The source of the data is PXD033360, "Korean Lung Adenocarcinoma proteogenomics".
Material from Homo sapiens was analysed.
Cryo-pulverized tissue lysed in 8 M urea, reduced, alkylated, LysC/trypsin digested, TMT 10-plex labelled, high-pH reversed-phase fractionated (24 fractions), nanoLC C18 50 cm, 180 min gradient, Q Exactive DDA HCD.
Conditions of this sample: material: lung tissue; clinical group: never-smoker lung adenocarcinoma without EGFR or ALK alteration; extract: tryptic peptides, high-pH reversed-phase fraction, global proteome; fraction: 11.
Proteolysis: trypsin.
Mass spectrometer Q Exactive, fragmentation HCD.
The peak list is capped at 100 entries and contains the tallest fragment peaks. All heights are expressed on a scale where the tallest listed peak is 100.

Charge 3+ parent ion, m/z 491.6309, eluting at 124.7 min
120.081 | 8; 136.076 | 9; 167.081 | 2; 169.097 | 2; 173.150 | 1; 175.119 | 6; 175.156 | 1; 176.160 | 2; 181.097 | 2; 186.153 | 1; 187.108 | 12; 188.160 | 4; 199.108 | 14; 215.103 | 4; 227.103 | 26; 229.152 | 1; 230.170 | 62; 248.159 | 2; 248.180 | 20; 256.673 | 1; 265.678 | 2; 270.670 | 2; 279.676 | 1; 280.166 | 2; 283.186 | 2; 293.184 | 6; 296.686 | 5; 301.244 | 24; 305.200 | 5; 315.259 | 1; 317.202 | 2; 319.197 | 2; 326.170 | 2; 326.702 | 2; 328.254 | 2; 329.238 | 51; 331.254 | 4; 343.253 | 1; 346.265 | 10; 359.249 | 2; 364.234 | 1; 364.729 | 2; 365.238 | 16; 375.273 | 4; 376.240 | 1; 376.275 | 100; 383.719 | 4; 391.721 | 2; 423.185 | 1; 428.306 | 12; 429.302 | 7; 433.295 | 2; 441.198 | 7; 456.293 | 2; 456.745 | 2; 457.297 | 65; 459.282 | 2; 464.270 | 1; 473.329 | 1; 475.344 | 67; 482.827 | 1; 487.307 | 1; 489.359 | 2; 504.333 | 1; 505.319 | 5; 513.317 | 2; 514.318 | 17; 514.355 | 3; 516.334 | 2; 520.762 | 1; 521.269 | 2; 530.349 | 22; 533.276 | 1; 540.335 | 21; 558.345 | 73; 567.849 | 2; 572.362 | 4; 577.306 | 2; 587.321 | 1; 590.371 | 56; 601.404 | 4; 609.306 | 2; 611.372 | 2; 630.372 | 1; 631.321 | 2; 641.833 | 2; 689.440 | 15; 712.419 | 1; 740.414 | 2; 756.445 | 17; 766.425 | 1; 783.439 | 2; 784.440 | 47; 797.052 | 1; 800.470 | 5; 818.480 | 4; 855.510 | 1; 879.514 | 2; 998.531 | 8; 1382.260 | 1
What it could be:
#1 (tmt)-VQTPEVDVK(tmt) | firm
Modifications: a TMT 6/10/11-plex tag on the N-terminus and a TMT 6/10/11-plex tag on K9
Monoisotopic mass: 1471.8652 Da
Mass error: +3.9 ppm
Share of listed intensity explained: 76%
Backbone bonds with an ion: 8 of 8
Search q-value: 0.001
Source protein: Neuroblast differentiation-associated protein AHNAK (AHNAK, Q09666)
Organism: Homo sapiens
Neutral mass: 1471.871 Da
Annotated peaks:
376.275 → y_1 +K(tmt)
475.344 → y_2 +V
590.371 → y_3 +D
689.440 → y_4 +V
818.480 → y_5 +E
329.238 → b_1 +(tmt)-V
457.297 → b_2 +Q
558.345 → b_3 +T
784.440 → b_5 +PE
998.531 → b_7 +VD
359.249 → y_1-NH3
572.362 → y_3-H2O
800.470 → y_5-H2O
540.335 → b_3-H2O
766.425 → b_5-H2O
301.244 → a_1
429.302 → a_2
530.349 → a_3
756.445 → a_5
181.097 → int TP-H2O
187.108 → int VD-CO
199.108 → int TP
215.103 → int VD
227.103 → int PE
326.170 → int PEV
441.198 → int PEVD
230.170 → whole tag